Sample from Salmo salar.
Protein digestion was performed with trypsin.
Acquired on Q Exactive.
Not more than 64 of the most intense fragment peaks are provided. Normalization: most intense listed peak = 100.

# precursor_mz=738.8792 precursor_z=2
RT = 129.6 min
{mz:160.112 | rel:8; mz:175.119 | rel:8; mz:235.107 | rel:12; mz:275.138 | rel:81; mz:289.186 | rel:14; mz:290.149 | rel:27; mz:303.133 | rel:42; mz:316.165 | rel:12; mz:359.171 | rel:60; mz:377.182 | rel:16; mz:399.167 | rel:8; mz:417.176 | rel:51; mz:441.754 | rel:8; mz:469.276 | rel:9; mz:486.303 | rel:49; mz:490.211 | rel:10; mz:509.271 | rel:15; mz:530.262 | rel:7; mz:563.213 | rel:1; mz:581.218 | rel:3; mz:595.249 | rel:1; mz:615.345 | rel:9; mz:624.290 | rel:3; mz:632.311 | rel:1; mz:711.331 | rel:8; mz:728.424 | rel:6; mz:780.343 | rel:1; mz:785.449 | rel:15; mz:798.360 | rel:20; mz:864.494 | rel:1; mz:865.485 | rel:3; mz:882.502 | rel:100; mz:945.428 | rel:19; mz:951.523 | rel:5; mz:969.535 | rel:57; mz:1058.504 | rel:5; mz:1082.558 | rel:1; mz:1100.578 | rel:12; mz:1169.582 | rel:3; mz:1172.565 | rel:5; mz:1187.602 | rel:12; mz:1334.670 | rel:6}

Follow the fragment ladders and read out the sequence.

The 2+ precursor ion, m/z 738.8792, has neutral mass 1475.744 Da.

y series read C-terminus first; origin at water plus a proton (19.018):
y1 175.119: +156.101 = R
y 486.303: +311.184 = a gap, not read here
y 615.345: +129.042 = E
y 728.424: +113.079 = L/I
y 785.449: +57.025 = G
y 882.502: +97.053 = P
y 969.535: +87.033 = S
y 1100.578: +131.043 = M
y 1187.602: +87.024 = S
y 1334.670: +147.068 = F
MH+ - last y ion: 142.08 = tentatively A + A

Beginning at a proton (1.007), read the b ions from the N-terminus:
b 290.149: +289.142 = a gap, not read here
b 377.182: +87.033 = S
b 595.249: +218.067 = a gap that fits A + M(+15.99), or M + S (order open)

These singly charged ions give only part of the sequence: (142.08 Da)FSMSPGLE(311.184 Da)R. L = Leu or Ile.

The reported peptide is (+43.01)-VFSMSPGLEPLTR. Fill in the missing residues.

(+43.01)-V weighs 142.074, for the gap of 142.08.
PLT weighs 311.185, for the gap of 311.184.
Total: 1475.744 Da calculated, 1475.744 Da from the precursor.

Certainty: 85%
Explained peaks:
175.119  y1
235.107  internal FS
290.149  b2
359.171  b3-H2O
377.182  b3
441.754  y8(2+)
469.276  y4-NH3
486.303  y4
490.211  b4-H2O
595.249  b5
615.345  y5
728.424  y6
785.449  y7
864.494  y8-H2O
882.502  y8
951.523  y9-H2O
969.535  y9
1082.558  y10-H2O
1100.578  y10
1187.602  y11
1334.670  y12